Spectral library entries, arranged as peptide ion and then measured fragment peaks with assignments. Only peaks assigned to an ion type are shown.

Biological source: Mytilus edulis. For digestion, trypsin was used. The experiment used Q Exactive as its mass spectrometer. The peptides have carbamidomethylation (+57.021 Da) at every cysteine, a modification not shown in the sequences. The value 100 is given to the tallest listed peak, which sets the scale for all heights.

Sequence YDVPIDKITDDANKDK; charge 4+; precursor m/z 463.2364
129.102 60 y1-H2O
130.086 17 y1-NH3
136.076 100 Y immonium
147.112 23 y1
187.107 48 y3-NH3^2+
201.123 28 ID-CO internal
229.118 21 ID internal
244.128 20 y2-H2O
251.101 20 a2
262.140 15 y2
279.096 19 b2
326.168 16 PID internal
491.589 17 y13^3+
575.313 15 y5
690.338 17 y6
906.417 35 y8
1019.499 21 y9
P(correct): 99%

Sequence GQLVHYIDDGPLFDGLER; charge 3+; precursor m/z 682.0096
169.060 6 b2-NH3
175.118 20 y1
183.148 13 PL-CO internal
186.087 12 b2
211.143 5 PL internal
237.134 10 VH internal
273.133 5 HY-CO internal
287.133 5 y2-NH3
299.171 7 b3
301.129 7 HY internal
304.161 5 y2
350.216 4 LVH internal
400.197 4 VHY internal
473.752 6 y8^2+
474.265 85 y4
513.284 5 LVHY internal
529.235 5 HYID internal
535.299 11 b5
572.268 4 y5-NH3
589.292 57 y5
698.362 17 b6
719.337 4 y6-NH3
736.359 100 y6
849.445 35 y7
926.475 6 b8
946.499 13 y8
1003.518 10 y9
1041.493 6 b9
1080.510 7 b10-H2O
1098.517 42 b10
P(correct): 99%

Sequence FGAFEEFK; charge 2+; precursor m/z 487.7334
84.045 5 E-H2O immonium
84.081 7 K-NH3 immonium
102.055 3 E immonium
120.080 100 F immonium
129.065 4 GA internal
129.102 8 y1-H2O
130.085 4 y1-NH3
147.112 7 y1
177.101 8 a2
205.096 16 b2
259.090 3 EE internal
276.133 5 b3
277.116 5 FE internal
294.180 11 y2
406.158 4 FEE internal
552.261 5 y4
699.329 6 y5
770.365 4 y6
827.390 12 y7
P(correct): 99%

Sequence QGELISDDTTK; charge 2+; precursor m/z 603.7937
84.044 44 E-H2O immonium
84.081 76 K-NH3 immonium
86.096 100 L/I immonium
101.071 25 a1
102.055 32 E immonium
129.102 95 y1-H2O
130.086 32 y1-NH3
147.112 60 y1
168.076 14 b2-H2O
248.159 17 y2
298.102 22 b3-NH3
315.129 17 b3
349.207 15 y3
594.791 22 prec-H2O^2+
666.292 79 y6
779.377 44 y7
1078.520 19 y10
P(correct): 99%

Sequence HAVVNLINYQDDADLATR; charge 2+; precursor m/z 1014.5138
181.108 37 a2
209.103 100 b2
290.159 59 b3-H2O
308.170 64 b3
407.240 23 b4
460.286 48 y4
634.366 21 b6
646.345 47 y6
761.372 16 y7
1167.541 44 y10
1264.555 19 y11-NH3
1281.567 63 y11
1394.649 64 y12
1507.730 52 y13
1621.773 69 y14
1720.831 59 y15
1819.902 44 y16
1890.928 16 y17
P(correct): 99%

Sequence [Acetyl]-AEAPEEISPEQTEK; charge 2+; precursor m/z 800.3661
114.055 21 b1
129.102 33 y1-H2O
147.112 13 y1
199.107 25 PE-CO internal
227.103 39 PE internal
243.097 72 b2
314.132 11 b3
355.161 12 PEQ internal
356.145 64 PEE internal
377.201 23 y3
469.226 13 PEEI internal
505.267 12 y4
643.808 28 y11^2+
731.358 67 y6
818.386 100 y7
931.477 39 y8
1060.518 39 y9
1189.557 9 y10
1286.604 61 y11
P(correct): 90%